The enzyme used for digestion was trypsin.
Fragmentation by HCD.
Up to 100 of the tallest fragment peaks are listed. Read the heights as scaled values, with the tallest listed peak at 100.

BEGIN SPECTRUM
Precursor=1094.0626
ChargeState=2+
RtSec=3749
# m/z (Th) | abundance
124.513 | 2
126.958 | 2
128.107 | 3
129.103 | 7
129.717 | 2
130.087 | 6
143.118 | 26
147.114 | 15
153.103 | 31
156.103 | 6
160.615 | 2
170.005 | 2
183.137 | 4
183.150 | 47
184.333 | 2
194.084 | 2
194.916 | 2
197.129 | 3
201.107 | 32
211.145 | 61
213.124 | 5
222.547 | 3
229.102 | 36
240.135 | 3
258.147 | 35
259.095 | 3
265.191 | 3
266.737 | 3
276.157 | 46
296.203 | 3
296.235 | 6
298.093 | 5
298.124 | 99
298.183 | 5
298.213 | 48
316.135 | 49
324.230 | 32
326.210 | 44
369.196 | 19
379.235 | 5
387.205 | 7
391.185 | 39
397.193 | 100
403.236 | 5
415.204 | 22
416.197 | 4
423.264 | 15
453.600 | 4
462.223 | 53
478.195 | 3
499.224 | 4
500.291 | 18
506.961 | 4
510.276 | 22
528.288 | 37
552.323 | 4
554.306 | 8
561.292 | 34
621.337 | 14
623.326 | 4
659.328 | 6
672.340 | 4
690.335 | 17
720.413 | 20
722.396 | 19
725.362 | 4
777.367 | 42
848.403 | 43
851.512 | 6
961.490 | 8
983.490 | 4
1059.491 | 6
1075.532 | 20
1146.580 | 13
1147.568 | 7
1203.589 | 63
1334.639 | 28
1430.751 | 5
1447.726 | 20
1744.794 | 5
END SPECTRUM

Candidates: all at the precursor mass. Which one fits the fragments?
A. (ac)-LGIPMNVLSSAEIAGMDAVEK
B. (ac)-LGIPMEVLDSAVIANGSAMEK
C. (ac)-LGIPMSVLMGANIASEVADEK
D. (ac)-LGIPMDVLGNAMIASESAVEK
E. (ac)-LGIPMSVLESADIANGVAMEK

Choice C, (ac)-LGIPMSVLMGANIASEVADEK. b and y ions matched to peaks: 8 for A, 7 for B, 19 for C, 7 for D and 9 for E.

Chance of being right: 0.99
Annotated peaks: 128.107 [a1] | 129.103 [y1-H2O] | 130.087 [y1-NH3] | 147.114 [y1] | 156.103 [b1] | 183.150 [internal IP-CO] | 201.107 [internal PM-CO] | 211.145 [internal IP] | 213.124 [b2] | 229.102 [internal PM] | 258.147 [y2-H2O] | 276.157 [y2] | 298.124 [internal PMS-H2O] | 298.213 [a3] | 316.135 [internal PMS] | 326.210 [b3] | 391.185 [y3] | 415.204 [internal PMSV] | 423.264 [b4] | 462.223 [y4] | 528.288 [internal PMSVL] | 554.306 [b5] | 561.292 [y5] | 623.326 [b6-H2O] | 659.328 [internal PMSVLM] | 690.335 [y6] | 722.396 [b7-H2O] | 777.367 [y7] | 848.403 [y8] | 961.490 [y9] | 1075.532 [y10] | 1146.580 [y11] | 1203.589 [y12] | 1334.639 [y13] | 1447.726 [y14]